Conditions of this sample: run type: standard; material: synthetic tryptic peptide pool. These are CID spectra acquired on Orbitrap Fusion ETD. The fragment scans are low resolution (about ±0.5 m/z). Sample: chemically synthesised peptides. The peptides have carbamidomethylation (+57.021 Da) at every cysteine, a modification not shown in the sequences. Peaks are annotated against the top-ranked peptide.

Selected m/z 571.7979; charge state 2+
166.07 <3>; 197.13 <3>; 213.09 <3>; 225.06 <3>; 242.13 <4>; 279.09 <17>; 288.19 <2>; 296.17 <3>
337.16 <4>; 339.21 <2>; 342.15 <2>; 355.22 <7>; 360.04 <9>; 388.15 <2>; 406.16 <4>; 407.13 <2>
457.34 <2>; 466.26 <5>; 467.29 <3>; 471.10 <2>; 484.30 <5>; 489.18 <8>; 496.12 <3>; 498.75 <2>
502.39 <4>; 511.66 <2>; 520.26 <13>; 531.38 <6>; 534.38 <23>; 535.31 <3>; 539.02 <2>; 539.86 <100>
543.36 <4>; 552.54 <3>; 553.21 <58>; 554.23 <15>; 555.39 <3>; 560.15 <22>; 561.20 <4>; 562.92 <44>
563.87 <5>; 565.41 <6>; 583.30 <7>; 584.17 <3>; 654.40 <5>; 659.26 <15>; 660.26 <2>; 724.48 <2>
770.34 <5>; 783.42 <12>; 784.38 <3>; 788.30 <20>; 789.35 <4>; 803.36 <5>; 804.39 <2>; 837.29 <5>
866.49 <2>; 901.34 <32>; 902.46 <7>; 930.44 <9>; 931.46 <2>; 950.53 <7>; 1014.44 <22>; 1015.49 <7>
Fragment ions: y2 213.09 | b2-NH3 225.06 | b2 242.13 | b3-H2O 337.16 | y3-H2O 342.15 | b3 355.22 | y3 360.04 | b4-H2O 466.26 | y4-H2O 471.10 | b4 484.30 | y4 489.18 | b9²⁺ 534.38 | y5 560.15 | y5 iso1 561.20 | parent-H2O²⁺ 562.92 | b5-H2O 565.41 | b5 583.30 | b5 iso1 584.17 | b6 654.40 | y6 659.26 | y6 iso1 660.26 | y7-H2O 770.34 | b7 783.42 | b7 iso1 784.38 | y7 788.30 | y7 iso1 789.35 | y8 901.34 | b8 930.44 | b8 iso1 931.46 | y9 1014.44 | y9 iso1 1015.49
Call: KLIEVAEM(+15.99)HG
Confidence: confident, 99%
Share of listed intensity explained: 51% | Cleavages seen: 9 of 9 | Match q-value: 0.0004 | Termini: one end was not made by the enzyme | Stretches of unproven order: none